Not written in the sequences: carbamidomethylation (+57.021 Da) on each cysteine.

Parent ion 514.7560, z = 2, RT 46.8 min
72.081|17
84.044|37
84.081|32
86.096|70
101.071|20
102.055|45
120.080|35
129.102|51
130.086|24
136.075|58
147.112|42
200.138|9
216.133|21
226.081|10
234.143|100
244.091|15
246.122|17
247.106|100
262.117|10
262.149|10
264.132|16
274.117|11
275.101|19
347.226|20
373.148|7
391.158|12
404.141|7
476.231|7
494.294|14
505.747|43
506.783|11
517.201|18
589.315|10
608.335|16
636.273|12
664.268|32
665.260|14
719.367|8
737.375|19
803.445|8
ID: QYENFISK (confident)
Modified residues: none | Elemental formula: C47H69N11O15 | Error: -0.0 ppm | Protein: Periplakin (PPL, A0A671V0I1) | Position in protein: 250-257 | Order taken from the database: Q1-Y2
Annotated peaks:
147.112	y1
234.143	y2
347.226	y3
494.294	y4
608.335	y5
737.375	y6
129.102	y1-18
130.086	y1-17
216.133	y2-18
719.367	y6-18
274.117	b2-18
275.101	b2-17
404.141	b3-17
517.201	b4-18
664.268	b5-18
101.071	a1
264.132	a2
505.747	precursor-18^2+
226.081	EN-18 internal
244.091	EN internal
262.117	NF internal
373.148	ENF-18 internal
391.158	ENF internal
84.044	immonium E-18
84.081	immonium K-17
86.096	immonium L/I
102.055	immonium E
120.080	immonium F
136.075	immonium Y

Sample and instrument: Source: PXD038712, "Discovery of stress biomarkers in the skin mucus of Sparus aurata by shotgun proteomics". The biological source of the sample is Sparus aurata. Sample details: material: skin mucus; treatment: hypoxia. Enzymatic digestion was performed using trypsin. Instrument for these spectra: Q Exactive.